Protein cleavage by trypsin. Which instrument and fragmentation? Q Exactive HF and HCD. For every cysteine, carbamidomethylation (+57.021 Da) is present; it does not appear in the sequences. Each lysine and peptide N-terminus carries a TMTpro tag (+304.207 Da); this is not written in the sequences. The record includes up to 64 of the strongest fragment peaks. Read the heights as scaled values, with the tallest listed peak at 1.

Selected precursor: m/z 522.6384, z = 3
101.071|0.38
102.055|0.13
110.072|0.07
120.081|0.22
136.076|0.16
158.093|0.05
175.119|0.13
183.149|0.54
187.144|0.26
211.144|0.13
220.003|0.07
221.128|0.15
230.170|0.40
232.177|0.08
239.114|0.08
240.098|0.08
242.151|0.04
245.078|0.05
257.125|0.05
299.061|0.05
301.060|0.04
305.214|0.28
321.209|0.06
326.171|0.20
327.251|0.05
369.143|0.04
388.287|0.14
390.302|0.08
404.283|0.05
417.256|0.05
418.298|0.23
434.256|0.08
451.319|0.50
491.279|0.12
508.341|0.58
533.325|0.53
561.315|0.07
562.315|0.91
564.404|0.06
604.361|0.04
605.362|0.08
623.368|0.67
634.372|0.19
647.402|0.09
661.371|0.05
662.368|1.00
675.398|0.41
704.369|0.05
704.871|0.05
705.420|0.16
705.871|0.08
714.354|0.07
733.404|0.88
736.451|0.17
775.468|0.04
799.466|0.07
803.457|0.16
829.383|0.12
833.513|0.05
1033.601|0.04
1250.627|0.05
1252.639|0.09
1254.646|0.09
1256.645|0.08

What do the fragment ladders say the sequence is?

The precursor, m/z 522.6384 with charge state 3+, has neutral mass 1564.893 Da.

y ions: C-terminus first, starting mass water plus a proton (19.018):
y1 451.319: +432.301 = K(+304.21)
y2 508.341: +57.022 = G
y3 623.368: +115.027 = D
y4 736.451: +113.083 = L/I
Mass difference, last y ion to MH+: 829.45 = a gap that this step does not resolve

b ladder from the N-terminus, baseline proton = 1.007:
b1 418.298: +417.291 = L/I with the terminal +304.21
b2 533.325: +115.027 = D
b3 662.368: +129.043 = E
b4 733.404: +71.036 = A

Across the two ladders, b 733.404 to the complement of y 736.451: 97.05 = P

The matched peptide reads IDEAPLDGK and has a calculated mass of 1564.896 Da. The mass differences alone cannot distinguish L from I.

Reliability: almost certain, 99%
Peak identities: 102.055 (imm E) | 183.149 (internal PL-CO) | 211.144 (internal PL) | 245.078 (internal DE) | 305.214 (intact tag) | 326.171 (internal PLD) | 390.302 (a1) | 417.256 (y5++) | 418.298 (b1) | 451.319 (y1) | 508.341 (y2) | 533.325 (b2) | 605.362 (y3-H2O) | 623.368 (y3) | 634.372 (a3) | 662.368 (b3) | 733.404 (b4) | 736.451 (y4)